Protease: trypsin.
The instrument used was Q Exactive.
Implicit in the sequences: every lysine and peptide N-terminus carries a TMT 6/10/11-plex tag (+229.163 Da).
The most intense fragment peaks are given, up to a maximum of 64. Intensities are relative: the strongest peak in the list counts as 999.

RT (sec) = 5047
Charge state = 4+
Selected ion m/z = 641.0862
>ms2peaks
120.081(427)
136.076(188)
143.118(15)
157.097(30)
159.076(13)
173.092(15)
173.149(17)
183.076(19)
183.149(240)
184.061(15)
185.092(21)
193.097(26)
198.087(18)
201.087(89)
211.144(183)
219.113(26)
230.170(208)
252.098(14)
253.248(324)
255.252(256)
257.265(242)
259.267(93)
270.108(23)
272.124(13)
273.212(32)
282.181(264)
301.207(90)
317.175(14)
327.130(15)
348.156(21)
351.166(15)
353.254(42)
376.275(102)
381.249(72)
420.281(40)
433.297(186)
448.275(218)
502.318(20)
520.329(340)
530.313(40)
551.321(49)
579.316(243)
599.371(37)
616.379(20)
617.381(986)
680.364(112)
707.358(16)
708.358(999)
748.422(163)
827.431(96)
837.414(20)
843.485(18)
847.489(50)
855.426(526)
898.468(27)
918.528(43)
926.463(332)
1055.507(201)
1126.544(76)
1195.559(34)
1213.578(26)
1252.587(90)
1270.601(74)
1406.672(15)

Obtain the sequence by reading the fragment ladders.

At charge 4+, a precursor m/z of 641.0862 gives a neutral mass of 2560.316 Da.

y ladder, starting at 19.018 for water plus a proton, read from the C-terminus:
y1 376.275: +357.257 = K(+229.16)
y2 433.297: +57.022 = G
y3 520.329: +87.032 = S
y4 617.381: +97.052 = P
y5 748.422: +131.041 = M
y6 847.489: +99.067 = V
y7 918.528: +71.039 = A
Spacing between the final y ion and MH+: 1642.79 = an unread stretch

b series | from N-terminus | start H+ (1.007):
b1 301.207: +300.200 = A with the terminal +229.16
b2 448.275: +147.068 = F
b3 579.316: +131.041 = M
b4 708.358: +129.042 = E
b5 855.426: +147.068 = F
b6 926.463: +71.037 = A
b7 1055.507: +129.044 = E
b8 1126.544: +71.037 = A
b9 1213.578: +87.034 = S
b10 1270.601: +57.023 = G

Across the two ladders, b 1270.601 to the complement of y 918.528: 373.20 = an unread stretch

Sequence with mass gaps: AFMEFAEASG(373.20 Da)AVMPSGK.

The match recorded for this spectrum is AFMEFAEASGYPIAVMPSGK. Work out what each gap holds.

The gap of 373.20 is YPI, calculated 373.200.
Its calculated mass is 2560.311 Da, and the precursor gives 2560.316.

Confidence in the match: almost certain
Identified fragments: 376.275 [y1], 433.297 [y2], 520.329 [y3], 617.381 [y4], 748.422 [y5], 847.489 [y6], 918.528 [y7], 301.207 [b1], 448.275 [b2], 579.316 [b3], 708.358 [b4], 855.426 [b5], 926.463 [b6], 1055.507 [b7], 1126.544 [b8], 1213.578 [b9], 1270.601 [b10], 502.318 [y3-H2O], 599.371 [y4-H2O], 837.414 [b5-H2O], 1195.559 [b9-H2O], 1252.587 [b10-H2O], 273.212 [a1], 420.281 [a2], 551.321 [a3], 680.364 [a4], 827.431 [a5], 898.468 [a6], 157.097 [internal PS-CO], 159.076 [internal AS], 173.092 [internal AE-CO], 183.076 [internal AE-H2O], 183.149 [internal PI-CO], 185.092 [internal PS], 201.087 [internal AE], 211.144 [internal PI], 219.113 [internal FA], 272.124 [internal AEA], 282.181 [internal PIA], 348.156 [internal EFA], 381.249 [internal PIAV], 120.081 [imm(F)], 136.076 [imm(Y)], 230.170 [tag ion]